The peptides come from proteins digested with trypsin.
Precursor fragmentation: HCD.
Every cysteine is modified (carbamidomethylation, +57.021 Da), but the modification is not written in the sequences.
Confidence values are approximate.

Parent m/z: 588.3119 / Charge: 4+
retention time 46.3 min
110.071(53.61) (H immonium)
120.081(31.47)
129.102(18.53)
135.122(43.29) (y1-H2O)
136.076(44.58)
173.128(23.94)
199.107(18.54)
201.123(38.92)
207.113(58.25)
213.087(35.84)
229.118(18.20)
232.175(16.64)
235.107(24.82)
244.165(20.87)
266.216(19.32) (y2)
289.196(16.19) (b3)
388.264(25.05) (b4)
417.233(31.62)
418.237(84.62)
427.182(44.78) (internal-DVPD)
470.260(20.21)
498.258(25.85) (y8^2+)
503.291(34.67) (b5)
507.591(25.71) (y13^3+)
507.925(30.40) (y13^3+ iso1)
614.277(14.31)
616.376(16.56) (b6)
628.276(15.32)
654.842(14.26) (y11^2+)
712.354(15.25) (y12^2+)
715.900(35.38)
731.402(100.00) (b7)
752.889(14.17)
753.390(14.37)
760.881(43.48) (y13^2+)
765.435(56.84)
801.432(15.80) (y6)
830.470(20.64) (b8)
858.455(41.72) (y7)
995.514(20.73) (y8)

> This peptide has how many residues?
Length: 21 residues.

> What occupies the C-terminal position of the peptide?
It is lysine (K).

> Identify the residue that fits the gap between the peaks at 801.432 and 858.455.
The spacing of 57.023 matches glycine (G), whose residue mass is 57.021.

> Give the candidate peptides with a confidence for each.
{"GPK[+6.0201]VDIDVPDVDVHGPDWHLK[+6.0201]": "99%"}

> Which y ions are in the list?
y2, y6, y7, y8, y11, y12 and y13.